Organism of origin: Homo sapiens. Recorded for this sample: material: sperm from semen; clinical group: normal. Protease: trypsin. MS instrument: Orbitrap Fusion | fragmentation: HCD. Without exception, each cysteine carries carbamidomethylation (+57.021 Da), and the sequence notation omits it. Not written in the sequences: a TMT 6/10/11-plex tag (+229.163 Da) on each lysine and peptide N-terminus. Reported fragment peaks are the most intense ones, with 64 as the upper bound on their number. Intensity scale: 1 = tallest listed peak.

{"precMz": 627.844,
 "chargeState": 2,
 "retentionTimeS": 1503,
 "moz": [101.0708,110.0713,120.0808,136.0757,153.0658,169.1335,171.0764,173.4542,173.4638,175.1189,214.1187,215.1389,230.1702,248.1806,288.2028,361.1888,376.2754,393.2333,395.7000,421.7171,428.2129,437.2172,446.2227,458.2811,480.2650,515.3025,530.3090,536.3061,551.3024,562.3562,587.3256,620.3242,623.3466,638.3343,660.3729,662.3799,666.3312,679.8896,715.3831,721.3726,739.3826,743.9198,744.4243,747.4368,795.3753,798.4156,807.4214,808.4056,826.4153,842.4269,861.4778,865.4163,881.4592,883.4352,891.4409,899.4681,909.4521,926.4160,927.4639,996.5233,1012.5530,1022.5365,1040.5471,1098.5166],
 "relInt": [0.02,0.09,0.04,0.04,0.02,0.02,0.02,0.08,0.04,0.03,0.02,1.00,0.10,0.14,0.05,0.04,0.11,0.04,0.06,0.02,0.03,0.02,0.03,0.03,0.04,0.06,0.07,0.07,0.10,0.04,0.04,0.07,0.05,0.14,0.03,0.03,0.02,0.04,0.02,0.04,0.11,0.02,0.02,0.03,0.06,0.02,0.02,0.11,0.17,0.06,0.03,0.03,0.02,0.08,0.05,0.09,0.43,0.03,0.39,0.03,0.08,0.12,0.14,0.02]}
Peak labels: 215.1389 = y2 | 393.2333 = b1 | 480.2650 = b2 | 551.3024 = b3 | 638.3343 = b4 | 739.3826 = b5 | 826.4153 = b6 | 927.4639 = b7 | 1040.5471 = b8 | 620.3242 = b4-H2O | 721.3726 = b5-H2O | 808.4056 = b6-H2O | 909.4521 = b7-H2O | 1022.5365 = b8-H2O | 798.4156 = a6 | 899.4681 = a7 | 1012.5530 = a8 | 136.0757 = imm. Y | 230.1702 = intact tag
Match: YSASTSTLPV (99%)
Modifications: only the fixed ones
Elemental formula: C53[13C]4H92N11[15N]O19
Explained intensity: 63%
Bonds covered: 8 of 9
Precursor neutral mass: 1253.673 Da
Stretches of unproven order: P9-V10